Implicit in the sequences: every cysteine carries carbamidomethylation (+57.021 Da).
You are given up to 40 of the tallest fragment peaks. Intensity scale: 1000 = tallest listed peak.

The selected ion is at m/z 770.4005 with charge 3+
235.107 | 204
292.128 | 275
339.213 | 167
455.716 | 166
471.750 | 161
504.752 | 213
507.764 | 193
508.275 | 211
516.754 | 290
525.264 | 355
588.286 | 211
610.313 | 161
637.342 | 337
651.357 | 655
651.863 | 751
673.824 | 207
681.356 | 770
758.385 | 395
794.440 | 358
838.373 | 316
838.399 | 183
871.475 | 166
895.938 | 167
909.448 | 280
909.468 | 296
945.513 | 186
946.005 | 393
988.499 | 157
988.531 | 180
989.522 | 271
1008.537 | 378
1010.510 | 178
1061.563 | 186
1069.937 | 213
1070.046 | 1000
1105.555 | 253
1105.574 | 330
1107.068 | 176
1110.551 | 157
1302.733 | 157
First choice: VAYSFGFHVPPVVDIGVYQSK, firm, 99%
Mods: none
Calculated monoisotopic mass: 2308.1892 Da
Mass error: -4.1 ppm
Share of listed intensity explained: 58%
Neutral mass: 2308.180 Da
Residues the ladder does not order: S4-F5, G6-V9, P11-V12, G16-V17, Y18-K21
Labelled peaks:
* 525.26 = y4
* 681.36 = y6
* 794.44 = y7
* 909.47 = y8
* 1008.54 = y9
* 651.36 = y12(2+)
* 871.48 = y16(2+)
* 988.53 = y18(2+)
* 1070.05 = y19(2+)
* 1105.57 = y20(2+)
* 504.75 = b9(2+)
* 1105.56 = b10
* 758.39 = b14(2+)
* 235.11 = int AY
* 292.13 = int YQ
* 508.28 = int PPVVD
* 651.86 = y12(2+) 13C

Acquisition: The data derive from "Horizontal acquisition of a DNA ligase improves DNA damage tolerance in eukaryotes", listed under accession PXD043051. This one is from Adineta vaga. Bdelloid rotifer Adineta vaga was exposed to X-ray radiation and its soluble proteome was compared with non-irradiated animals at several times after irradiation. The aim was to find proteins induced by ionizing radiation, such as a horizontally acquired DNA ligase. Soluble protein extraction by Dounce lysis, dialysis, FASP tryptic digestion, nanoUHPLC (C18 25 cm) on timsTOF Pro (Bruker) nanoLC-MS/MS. Recorded for this sample: material: whole animal soluble protein extract. The digesting enzyme was trypsin. Measurements were performed with timsTOF Pro as the instrument.